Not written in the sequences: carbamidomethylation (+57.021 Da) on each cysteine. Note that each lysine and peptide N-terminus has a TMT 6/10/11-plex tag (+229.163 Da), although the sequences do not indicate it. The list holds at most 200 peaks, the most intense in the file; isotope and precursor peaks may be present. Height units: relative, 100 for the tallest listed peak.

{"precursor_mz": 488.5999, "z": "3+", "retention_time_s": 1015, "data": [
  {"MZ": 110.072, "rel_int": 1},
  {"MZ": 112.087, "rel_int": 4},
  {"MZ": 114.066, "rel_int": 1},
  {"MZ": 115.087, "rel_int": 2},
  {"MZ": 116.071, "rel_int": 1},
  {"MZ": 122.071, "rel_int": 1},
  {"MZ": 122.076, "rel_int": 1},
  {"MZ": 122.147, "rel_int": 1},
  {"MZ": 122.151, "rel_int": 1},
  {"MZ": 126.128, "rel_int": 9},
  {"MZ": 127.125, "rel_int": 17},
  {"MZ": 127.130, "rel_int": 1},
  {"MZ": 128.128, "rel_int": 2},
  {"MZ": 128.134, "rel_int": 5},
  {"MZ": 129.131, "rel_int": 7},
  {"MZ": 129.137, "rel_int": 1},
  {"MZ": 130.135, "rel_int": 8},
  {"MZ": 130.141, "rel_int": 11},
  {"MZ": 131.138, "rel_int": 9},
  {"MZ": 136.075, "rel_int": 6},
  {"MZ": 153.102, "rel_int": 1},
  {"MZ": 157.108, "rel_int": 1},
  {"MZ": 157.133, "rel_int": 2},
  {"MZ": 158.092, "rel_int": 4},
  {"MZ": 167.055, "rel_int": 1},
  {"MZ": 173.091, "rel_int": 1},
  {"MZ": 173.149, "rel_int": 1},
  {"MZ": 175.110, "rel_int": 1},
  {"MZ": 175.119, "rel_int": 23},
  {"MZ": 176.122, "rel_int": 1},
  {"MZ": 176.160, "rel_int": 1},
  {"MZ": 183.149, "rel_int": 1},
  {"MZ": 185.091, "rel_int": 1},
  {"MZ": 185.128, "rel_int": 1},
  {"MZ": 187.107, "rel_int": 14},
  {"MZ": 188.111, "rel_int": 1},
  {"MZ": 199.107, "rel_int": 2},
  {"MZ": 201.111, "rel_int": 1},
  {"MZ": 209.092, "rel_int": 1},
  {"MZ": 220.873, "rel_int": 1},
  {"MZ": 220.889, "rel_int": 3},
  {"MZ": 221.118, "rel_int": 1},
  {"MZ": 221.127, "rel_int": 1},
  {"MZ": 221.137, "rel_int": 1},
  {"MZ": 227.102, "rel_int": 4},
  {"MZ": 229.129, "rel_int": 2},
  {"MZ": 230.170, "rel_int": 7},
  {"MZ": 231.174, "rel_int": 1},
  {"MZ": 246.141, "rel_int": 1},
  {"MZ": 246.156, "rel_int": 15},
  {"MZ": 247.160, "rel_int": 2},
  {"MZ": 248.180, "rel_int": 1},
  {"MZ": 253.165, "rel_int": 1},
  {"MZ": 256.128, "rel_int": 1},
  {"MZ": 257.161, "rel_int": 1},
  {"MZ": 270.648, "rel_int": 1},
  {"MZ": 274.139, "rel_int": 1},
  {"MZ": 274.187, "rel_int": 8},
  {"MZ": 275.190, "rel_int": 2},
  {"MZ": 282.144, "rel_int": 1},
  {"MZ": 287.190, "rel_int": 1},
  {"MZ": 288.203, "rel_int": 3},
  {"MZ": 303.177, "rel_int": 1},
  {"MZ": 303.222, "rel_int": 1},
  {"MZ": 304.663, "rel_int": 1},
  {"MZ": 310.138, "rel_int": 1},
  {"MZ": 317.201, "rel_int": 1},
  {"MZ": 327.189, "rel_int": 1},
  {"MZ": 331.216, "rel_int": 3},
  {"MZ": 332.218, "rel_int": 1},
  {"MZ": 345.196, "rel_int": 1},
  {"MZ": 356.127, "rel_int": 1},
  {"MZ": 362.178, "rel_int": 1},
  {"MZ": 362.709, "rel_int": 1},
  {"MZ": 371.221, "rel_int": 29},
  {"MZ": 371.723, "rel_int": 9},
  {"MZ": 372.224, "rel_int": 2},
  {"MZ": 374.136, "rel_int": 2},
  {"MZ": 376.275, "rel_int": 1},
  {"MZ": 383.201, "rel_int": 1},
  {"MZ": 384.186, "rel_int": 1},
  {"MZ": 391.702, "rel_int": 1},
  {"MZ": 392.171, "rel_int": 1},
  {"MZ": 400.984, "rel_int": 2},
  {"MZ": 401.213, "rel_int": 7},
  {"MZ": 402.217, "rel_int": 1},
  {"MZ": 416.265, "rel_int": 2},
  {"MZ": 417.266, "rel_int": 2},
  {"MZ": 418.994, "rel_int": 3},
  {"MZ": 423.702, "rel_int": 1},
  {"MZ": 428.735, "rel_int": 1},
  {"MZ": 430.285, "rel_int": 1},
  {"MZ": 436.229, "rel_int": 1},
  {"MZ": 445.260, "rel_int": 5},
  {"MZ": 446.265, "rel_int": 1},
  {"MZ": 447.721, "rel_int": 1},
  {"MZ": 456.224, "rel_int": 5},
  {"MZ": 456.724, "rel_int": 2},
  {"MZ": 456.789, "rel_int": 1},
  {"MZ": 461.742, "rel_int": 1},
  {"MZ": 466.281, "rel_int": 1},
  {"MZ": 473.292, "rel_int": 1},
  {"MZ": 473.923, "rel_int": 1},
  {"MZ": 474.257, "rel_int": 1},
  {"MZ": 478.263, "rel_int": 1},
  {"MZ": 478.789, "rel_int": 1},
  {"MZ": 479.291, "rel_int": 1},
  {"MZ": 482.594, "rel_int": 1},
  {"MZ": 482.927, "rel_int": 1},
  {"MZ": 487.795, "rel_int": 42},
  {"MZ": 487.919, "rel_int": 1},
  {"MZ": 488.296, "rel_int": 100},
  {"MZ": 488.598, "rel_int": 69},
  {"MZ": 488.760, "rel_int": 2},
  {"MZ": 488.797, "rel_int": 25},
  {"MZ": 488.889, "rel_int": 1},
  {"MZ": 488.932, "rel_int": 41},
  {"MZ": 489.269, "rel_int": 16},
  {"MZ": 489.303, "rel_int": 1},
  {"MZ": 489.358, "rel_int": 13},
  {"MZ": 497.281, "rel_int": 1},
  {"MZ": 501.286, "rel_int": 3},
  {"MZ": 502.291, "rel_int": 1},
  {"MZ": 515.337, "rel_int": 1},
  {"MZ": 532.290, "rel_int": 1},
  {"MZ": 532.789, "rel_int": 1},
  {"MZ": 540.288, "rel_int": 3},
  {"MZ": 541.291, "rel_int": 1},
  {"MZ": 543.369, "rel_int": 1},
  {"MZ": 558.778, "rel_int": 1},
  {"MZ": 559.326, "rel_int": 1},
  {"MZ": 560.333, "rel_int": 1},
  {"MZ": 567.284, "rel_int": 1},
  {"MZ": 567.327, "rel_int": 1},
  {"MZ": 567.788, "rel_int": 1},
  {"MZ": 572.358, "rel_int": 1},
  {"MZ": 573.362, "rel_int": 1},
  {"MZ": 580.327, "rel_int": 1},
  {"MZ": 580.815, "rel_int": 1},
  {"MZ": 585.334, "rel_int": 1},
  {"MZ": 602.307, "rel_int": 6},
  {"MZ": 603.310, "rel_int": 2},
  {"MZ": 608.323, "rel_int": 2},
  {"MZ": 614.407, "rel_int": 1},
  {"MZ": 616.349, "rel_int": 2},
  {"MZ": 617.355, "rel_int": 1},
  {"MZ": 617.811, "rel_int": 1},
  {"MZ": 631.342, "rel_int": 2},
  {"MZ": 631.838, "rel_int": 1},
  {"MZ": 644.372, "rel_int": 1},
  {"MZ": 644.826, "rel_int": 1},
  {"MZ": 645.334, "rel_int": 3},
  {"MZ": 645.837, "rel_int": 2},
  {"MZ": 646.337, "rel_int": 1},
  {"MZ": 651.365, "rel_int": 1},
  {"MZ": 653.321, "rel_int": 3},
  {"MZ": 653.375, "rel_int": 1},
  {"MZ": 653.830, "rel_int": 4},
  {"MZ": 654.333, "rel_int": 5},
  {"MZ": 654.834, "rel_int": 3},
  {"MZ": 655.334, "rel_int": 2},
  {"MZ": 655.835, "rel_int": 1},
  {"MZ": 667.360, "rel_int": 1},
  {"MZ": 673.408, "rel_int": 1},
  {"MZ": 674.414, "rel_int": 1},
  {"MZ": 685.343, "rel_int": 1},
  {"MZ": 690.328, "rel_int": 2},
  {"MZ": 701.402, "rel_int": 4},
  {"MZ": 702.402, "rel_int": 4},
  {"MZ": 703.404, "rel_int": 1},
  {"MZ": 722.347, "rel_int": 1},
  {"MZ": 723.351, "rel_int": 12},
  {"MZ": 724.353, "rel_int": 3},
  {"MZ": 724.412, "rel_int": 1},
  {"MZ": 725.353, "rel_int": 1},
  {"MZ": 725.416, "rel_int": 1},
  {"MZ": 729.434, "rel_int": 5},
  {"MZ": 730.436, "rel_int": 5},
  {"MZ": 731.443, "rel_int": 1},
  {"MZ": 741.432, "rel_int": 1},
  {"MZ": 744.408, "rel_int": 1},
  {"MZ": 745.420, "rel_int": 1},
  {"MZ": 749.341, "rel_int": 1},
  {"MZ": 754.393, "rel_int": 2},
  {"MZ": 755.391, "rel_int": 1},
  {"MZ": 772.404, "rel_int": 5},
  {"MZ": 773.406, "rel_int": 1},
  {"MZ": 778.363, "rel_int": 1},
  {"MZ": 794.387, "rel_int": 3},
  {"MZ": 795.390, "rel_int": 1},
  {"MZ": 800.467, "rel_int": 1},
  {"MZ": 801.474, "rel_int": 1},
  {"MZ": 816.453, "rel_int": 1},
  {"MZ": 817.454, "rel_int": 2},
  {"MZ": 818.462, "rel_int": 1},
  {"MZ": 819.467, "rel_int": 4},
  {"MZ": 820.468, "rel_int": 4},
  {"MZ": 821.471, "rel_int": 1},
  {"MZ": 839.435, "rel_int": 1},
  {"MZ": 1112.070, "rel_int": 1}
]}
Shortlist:
1. TNYDALRPER | very high, 99%
Mods: only the fixed ones
Formula: C60[13C]4H103N18[15N]O20
Monoisotopic mass: 1462.7731 Da
Mass error: +3.2 ppm
Bonds covered: 8 of 9
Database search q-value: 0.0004
Source protein: Periplasmic [NiFe] hydrogenase large subunit (DQK91_07035, A0A6P1ZIP9)
Protein positions: 232-241
Species: Oceanidesulfovibrio marinus
Measured neutral mass: 1462.778 Da
Order not fixed by the main ion series: L6-R7
Fragment matches: 488.598: precursor(3+), 371.221: y6(2+), 175.119: y1, 127.125: reporter ion, 723.351: b4, 130.141: reporter ion, 371.723: y6(2+)+i, 126.128: reporter ion, 131.138: reporter ion, 130.135: reporter ion, 230.170: cleaved tag, 129.131: reporter ion, 401.213: y3, 136.075: immonium Y, 445.260: b2, 128.134: reporter ion, 158.092: y1-NH3, 112.087: immonium R-NH3, 724.353: b4+i, 645.334: b9(2+), 794.387: b5, 540.288: y4-NH3, 331.216: b1, 608.323: b3, 645.837: b9(2+)+i, 128.128: reporter ion, 372.224: y6(2+)+2i, 482.927: precursor-H2O(3+)+i, 482.594: precursor-H2O(3+), 653.375: y5-NH3, 532.290: b7(2+), 402.217: y3+i, 384.186: y3-NH3, 724.412: y6-NH3, 646.337: b9(2+)+2i, 839.435: y7-NH3, 176.122: y1+i, 332.218: b1+i, 157.108: y1-H2O, 532.789: b7(2+)+i, 795.390: b5+i, 127.130: reporter ion, 270.648: y4-NH3(2+), 541.291: y4-NH3+i, 580.815: b8(2+), 362.709: y6-NH3(2+), 201.111: y3(2+), 580.327: a3, 231.174: cleaved tag+i, 303.222: a1, 327.189: y5-NH3(2+), 567.788: y9(2+)+i, 725.353: b4+2i, 567.284: y9(2+), 383.201: y3-H2O, 428.735: y7(2+), 446.265: b2+i, 725.416: y6-NH3+i, 558.778: y9-NH3(2+), 129.137: reporter ion, 741.432: y6

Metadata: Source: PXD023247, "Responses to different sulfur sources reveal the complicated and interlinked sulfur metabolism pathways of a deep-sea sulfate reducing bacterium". Taxon: Oceanidesulfovibrio marinus. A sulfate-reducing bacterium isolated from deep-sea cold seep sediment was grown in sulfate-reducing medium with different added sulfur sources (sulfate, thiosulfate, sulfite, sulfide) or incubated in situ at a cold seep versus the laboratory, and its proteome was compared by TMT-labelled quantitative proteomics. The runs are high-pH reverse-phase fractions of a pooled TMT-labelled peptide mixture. Recorded for this sample: run type: fraction series; strain: CS1; material: cells. Proteolytic enzyme: trypsin. Instrument: Q Exactive Plus; fragmentation: HCD.